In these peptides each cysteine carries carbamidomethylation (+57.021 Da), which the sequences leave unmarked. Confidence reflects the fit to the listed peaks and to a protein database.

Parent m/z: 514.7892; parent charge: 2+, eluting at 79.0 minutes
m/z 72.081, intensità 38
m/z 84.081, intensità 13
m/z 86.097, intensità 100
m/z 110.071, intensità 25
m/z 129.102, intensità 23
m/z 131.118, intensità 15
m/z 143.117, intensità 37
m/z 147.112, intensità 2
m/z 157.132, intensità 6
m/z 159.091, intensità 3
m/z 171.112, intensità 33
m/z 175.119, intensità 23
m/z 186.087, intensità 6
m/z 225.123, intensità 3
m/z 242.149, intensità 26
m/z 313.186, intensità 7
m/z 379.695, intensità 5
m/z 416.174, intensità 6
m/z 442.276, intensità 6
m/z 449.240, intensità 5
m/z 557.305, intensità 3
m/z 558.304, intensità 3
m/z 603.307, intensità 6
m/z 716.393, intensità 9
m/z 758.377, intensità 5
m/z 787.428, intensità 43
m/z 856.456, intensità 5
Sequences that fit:
1. IQALVEAER: fairly confident, 95%
Chemical formula: C44H77N13O15; Matched intensity: 57%; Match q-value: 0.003; Protein: 5,6-dimethylbenzimidazole synthase (bluB, Q88MA0); Species: Pseudomonas putida; Observed mass: 1027.564 Da; Residues the ladder does not order: I1-Q2, V5-E8
Matched peaks: 72.08 is immonium V; 86.10 is immonium L/I; 175.12 is y1; 225.12 is b2-NH3; 242.15 is b2; 313.19 is b3; 449.24 is y8-H2O++; 603.31 is y5; 716.39 is y6; 787.43 is y7

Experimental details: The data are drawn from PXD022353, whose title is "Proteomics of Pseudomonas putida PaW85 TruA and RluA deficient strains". In terms of species, the sample is from Pseudomonas putida KT2440. Conditions of this sample: strain: PaW85 (KT2440 isogenic); material: whole cells; genotype: rluA deletion; medium: M9 glucose + casamino acids; time: mid-log phase. Proteolytic enzyme: trypsin. Acquisition was done on LTQ Orbitrap XL.